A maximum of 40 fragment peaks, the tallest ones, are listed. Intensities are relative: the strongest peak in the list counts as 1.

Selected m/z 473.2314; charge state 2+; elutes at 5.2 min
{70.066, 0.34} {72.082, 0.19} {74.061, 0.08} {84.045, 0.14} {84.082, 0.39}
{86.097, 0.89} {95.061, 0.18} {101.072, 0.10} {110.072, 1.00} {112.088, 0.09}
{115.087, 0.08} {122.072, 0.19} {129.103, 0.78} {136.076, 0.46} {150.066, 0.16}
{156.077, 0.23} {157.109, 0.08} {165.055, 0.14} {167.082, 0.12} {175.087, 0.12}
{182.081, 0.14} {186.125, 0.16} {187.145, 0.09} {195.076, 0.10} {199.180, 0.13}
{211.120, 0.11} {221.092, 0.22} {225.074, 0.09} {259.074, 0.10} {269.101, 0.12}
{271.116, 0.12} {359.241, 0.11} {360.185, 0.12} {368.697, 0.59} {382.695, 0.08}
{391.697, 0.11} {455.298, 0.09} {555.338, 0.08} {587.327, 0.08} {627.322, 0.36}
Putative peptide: GGIRQDHY - 25%
Marked peaks: [(84.045, "immonium Q-NH3"), (86.097, "immonium L/I"), (101.072, "immonium Q"), (110.072, "immonium H"), (112.088, "immonium R-NH3"), (136.076, "immonium Y"), (182.081, "y1"), (382.695, "b7++"), (627.322, "b6")]

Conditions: The sample was taken from Nitrospira moscoviensis. Recorded for this sample: strain: M-1; genome: NZ_CP011801.1; material: cells; medium: NOB mineral salts medium with nitrite; setting: membrane bioreactor, steady state; extract: membrane protein fraction (DDM solubilised). The sample was digested using chymotrypsin. Recorded on Q Exactive.